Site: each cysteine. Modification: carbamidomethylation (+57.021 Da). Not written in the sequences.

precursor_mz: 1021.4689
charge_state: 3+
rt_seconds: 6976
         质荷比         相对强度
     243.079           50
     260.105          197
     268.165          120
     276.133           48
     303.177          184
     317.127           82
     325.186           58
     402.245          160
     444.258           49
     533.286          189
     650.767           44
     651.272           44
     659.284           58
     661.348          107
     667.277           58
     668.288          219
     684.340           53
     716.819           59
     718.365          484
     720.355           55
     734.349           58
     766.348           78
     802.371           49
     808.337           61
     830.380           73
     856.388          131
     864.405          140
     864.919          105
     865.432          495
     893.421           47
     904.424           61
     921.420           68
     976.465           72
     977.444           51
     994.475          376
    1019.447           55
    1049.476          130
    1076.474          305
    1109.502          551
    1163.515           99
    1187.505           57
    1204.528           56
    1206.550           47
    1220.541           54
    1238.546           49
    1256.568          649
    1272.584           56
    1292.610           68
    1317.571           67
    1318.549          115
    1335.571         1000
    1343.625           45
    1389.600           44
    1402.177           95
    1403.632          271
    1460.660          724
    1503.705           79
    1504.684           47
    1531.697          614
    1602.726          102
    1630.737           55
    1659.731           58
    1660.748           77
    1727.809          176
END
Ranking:
#1 MQGYGDRIQNGDPVAGFFDEFGQMVQR (99%)
Formula: C133H196N38O42S2
Calculated monoisotopic mass: 3061.3811 Da
Matched intensity: 83%
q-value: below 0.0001
Protein's organism: Bacillus atrophaeus
Neutral mass: 3061.385 Da
Annotated peaks: 243.079: b2-NH3, 260.105: b2, 268.165: PVA internal, 276.133: AGF internal, 303.177: y2, 317.127: b3, 325.186: PVAG internal, 402.245: y3, 533.286: y4, 659.284: b12-H2O 2+, 661.348: y5, 668.288: b12 2+, 716.819: b13 2+, 718.365: y6, 766.348: b14 2+, 808.337: b7, 830.380: b16 2+, 864.405: y15 2+, 865.432: y7, 893.421: a8, 921.420: b8, 976.465: y8-H2O, 977.444: b18 2+, 994.475: y8, 1049.476: b9, 1109.502: y9, 1163.515: b10, 1220.541: b11, 1238.546: y10-H2O, 1256.568: y10, 1317.571: b12-H2O, 1318.549: b12-NH3, 1335.571: b12, 1403.632: y11, 1460.660: y12, 1531.697: b14, 1602.726: b15, 1659.731: b16, 1660.748: b16 isotope, 1727.809: y15

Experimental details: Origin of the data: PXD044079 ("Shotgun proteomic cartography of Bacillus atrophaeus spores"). Sample: Bacillus atrophaeus ATCC 9372. Sample details: strain: ATCC 9372; material: spores; extract: SDS-PAGE single band, trypsin digest. The protease here was trypsin. Instrument for these spectra: Q Exactive HF.